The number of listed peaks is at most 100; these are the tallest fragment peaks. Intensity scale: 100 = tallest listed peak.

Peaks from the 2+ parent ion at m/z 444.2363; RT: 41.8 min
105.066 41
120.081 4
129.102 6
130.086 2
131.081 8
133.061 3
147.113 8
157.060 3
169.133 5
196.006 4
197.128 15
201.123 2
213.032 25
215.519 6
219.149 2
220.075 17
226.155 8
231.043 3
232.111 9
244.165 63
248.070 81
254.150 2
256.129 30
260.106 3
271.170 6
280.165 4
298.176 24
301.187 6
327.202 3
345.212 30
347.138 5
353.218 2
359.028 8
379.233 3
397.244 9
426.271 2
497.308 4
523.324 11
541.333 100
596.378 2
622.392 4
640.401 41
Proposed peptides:
1) C(cam)SVLPSPK: 90%
Calculated mass: 886.4582 Da
Precursor mass error: -0.2 ppm
Explained intensity: 64%
Backbone bonds with an ion: 4 of 7
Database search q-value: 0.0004
Explained peaks:
129.102	y1-H2O
130.086	y1-NH3
147.113	y1
220.075	a2
226.155	y2-H2O
244.165	y2
248.070	b2
271.170	y5++
280.165	int. LPS-H2O
298.176	int. LPS
347.138	b3
397.244	int. SVLP
523.324	y5-H2O
541.333	y5
622.392	y6-H2O
640.401	y6

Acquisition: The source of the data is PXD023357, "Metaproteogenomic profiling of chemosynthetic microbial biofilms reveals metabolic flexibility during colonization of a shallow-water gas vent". Conditions of this sample: organism: microbial mat metagenome (Epsilon- and Gammaproteobacteria); material: filamentous microbial biofilm; setting: shallow-water marine gas vent, about 3 m depth; extract: total protein, Laemmli buffer and urea, in-gel trypsin digest; method: label-free nanoLC-MS/MS, C18, Q Exactive HF, data-dependent acquisition. Proteins were proteolysed with trypsin.